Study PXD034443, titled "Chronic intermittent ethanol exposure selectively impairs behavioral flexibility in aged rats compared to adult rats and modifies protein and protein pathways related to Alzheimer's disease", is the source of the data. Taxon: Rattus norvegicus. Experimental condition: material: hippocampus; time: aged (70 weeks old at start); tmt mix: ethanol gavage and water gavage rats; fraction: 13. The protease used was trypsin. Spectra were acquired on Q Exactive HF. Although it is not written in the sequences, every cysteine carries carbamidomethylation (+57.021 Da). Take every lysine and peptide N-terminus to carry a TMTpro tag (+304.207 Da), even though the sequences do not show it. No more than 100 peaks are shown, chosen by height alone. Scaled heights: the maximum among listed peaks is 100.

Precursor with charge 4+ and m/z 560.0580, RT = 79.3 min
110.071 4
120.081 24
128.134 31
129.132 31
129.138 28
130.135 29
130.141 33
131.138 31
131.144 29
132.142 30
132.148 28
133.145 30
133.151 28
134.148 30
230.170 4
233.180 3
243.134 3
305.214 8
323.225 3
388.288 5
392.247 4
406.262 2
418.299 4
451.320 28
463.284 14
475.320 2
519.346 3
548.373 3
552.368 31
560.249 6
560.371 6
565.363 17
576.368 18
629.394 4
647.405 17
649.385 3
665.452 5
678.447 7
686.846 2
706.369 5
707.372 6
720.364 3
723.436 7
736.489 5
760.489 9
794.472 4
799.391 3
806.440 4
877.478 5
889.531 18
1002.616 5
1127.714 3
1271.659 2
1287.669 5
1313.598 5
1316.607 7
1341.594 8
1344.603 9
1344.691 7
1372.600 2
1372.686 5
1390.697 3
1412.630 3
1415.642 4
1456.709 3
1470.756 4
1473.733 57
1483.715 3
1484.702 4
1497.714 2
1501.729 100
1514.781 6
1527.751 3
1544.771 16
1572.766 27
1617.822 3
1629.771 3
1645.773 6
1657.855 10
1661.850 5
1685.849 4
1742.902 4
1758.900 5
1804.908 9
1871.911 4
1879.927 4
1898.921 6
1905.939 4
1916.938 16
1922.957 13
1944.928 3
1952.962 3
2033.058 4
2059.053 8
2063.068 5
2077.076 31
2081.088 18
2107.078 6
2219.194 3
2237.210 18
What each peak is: y1 +K = 451.32; y2 +T = 552.37; y3 +I = 665.45; y4 +A = 736.49; y11 = 1514.78; y12 +F = 1661.85; b1 +S = 392.25; b2 +A = 463.28; b3 +L = 576.37; b4 +F = 723.44; b5 +A = 794.47; b11 = 1501.73; b12 +A = 1572.77; b13 +I = 1685.85; b11-H2O = 1483.72; b11-NH3 = 1484.70; a3 = 548.37; a11 = 1473.73; a12 = 1544.77; a13 = 1657.86; parent = 2237.21; F immonium = 120.08; whole tag = 305.21; tag reporter = 128.13; tag reporter = 129.13; tag reporter = 129.14; tag reporter = 130.14; tag reporter = 130.14; tag reporter = 131.14; tag reporter = 131.14; tag reporter = 132.14; tag reporter = 132.15; tag reporter = 133.15; tag reporter = 133.15; tag reporter = 134.15
Top candidate: SALFAQLNQGEAITK, carrying a calcium ion in place of two protons (+37.947 Da) at an undetermined site (high)
From protein: Adenylyl cyclase-associated protein 2 (Cap2, P52481)
Protein positions: 262-276
Species: Rattus norvegicus